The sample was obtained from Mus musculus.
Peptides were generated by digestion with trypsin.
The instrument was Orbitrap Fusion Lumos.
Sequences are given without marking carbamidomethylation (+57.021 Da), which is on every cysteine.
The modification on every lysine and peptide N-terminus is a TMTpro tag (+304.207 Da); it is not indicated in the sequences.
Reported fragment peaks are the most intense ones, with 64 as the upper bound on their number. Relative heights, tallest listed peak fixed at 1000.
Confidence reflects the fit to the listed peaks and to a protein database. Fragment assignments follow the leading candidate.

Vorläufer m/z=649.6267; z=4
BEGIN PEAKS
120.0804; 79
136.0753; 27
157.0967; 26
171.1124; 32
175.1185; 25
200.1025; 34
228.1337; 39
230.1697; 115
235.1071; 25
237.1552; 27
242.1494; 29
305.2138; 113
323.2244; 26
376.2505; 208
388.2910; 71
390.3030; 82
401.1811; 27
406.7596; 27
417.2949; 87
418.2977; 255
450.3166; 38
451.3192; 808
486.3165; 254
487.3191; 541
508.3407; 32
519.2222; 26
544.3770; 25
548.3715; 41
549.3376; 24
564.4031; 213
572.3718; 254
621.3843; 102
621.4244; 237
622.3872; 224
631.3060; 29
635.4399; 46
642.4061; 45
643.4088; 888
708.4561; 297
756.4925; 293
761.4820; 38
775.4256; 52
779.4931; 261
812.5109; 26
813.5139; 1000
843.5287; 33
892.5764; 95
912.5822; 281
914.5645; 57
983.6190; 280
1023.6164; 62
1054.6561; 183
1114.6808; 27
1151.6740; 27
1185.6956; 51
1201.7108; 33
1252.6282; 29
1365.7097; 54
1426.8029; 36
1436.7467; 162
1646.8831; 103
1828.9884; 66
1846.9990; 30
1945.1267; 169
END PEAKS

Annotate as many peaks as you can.
y1+ 451.3192, y2+ 564.4031, y3+ 621.4244, y4+ 708.4561, y5+ 779.4931, y6+ 892.5764, y7+ 1023.6164, y8+ 1151.6740, b1+ 376.2505, b3+ 572.3718, b4+ 643.4088, b5+ 756.4925, b6+ 813.5139, b7+ 912.5822, b8+ 983.6190, b9+ 1054.6561, b10+ 1185.6956, y5-H2O+ 761.4820, b13-H2O+ 1426.8029, a3+ 544.3770, int. GV 157.0967, int. VA 171.1124, int. AQ 200.1025, int. GVA 228.1337, int. AIG 242.1494, tag ion 305.2138

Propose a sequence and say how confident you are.
1. APVAIGVAAMSTAQMLASGLK - 99%